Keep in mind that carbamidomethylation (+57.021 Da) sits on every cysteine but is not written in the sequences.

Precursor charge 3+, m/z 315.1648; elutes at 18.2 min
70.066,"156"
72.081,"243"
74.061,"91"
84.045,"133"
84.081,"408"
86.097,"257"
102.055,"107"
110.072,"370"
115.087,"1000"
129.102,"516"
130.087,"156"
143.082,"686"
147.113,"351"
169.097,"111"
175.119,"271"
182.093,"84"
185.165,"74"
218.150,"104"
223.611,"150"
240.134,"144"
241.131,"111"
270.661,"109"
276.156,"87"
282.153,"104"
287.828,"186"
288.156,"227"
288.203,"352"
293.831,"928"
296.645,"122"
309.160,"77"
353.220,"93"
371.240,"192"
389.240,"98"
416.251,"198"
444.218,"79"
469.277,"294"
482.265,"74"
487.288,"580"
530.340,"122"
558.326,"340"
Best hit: HKNEM[Oxidation]LR, 50%; else something else, 50%
Peak annotations:
84.045 imm. E-H2O
84.081 imm. K-NH3
86.097 imm. L/I
102.055 imm. E
110.072 imm. H
175.119 y1
182.093 b3-NH3²⁺
288.203 y2
293.831 precursor-CH4SO³⁺
309.160 precursor-H2O³⁺
371.240 y3-CH4SO

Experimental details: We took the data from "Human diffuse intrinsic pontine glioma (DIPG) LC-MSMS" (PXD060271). The origin of the sample is Homo sapiens. The peptides result from digestion with trypsin. Instrument: Q Exactive HF (fragmentation by HCD).